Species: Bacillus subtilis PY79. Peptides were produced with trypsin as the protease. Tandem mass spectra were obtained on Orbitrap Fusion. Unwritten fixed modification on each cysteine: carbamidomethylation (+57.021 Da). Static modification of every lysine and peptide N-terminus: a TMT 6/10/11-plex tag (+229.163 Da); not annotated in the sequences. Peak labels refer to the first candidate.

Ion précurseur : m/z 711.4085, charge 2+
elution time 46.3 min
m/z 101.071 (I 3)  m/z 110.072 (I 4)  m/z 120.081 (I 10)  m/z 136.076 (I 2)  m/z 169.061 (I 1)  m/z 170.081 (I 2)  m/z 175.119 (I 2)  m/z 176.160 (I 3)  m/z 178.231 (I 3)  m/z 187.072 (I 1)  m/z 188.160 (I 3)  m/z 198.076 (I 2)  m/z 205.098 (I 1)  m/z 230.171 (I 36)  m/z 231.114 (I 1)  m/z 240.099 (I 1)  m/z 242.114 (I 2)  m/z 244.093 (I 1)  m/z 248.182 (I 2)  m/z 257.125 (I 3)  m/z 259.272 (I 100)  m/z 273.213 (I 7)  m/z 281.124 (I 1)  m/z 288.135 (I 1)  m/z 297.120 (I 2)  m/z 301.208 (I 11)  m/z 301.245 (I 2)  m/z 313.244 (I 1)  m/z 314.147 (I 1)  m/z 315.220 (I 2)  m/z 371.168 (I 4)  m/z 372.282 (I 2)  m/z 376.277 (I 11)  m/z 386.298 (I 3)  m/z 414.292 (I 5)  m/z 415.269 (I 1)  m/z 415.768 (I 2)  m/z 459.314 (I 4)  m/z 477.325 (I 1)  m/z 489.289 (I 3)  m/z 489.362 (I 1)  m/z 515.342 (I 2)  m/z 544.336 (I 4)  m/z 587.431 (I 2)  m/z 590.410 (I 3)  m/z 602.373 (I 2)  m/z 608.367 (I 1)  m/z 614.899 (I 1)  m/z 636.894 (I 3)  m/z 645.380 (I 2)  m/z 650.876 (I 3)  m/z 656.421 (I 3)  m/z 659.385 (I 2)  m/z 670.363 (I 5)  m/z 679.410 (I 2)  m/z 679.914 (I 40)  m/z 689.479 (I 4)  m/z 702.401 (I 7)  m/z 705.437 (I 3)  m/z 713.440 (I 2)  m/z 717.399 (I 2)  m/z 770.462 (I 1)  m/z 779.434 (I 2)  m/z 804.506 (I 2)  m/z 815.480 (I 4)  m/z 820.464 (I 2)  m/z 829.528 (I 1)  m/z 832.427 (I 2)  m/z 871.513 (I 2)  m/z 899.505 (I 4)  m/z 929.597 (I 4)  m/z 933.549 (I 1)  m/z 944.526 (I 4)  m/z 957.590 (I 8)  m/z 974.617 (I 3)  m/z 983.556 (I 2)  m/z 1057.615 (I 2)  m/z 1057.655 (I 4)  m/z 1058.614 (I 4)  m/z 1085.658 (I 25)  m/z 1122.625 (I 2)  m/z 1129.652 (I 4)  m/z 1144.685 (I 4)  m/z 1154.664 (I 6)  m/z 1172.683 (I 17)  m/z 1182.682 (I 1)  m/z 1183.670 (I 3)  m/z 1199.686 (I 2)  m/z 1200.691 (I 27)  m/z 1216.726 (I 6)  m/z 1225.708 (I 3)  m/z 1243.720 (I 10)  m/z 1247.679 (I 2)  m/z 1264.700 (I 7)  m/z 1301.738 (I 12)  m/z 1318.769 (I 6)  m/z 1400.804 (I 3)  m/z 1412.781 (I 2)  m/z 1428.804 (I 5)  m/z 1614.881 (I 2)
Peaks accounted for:
230.171	intact tag
273.213	a1+
301.208	b1+
376.277	y1+
386.298	a2+
414.292	b2+
459.314	y2-CH4SO+
515.342	a3+
645.380	y4-CH4SO+
656.421	b4+
679.410	precursor-CH4SO++
702.401	precursor-H2O++
713.440	b5+
770.462	b6+
815.480	y6-CH4SO+
871.513	a7+
899.505	b7+
944.526	y7-CH4SO+
1057.615	y8-CH4SO+
Leading candidate: AIELGGEM[Oxidation]K (90%)
Modifications: oxidation on M8; Precursor error: +1.6 ppm; Explained intensity: 20%; Cleavages seen: 7 of 8; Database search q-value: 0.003; From protein: Tryptophan synthase alpha chain (trpA, P07601); Position in protein: 75-83; Measured neutral mass: 1420.802 Da; Residues whose order the peaks leave open: E3-L4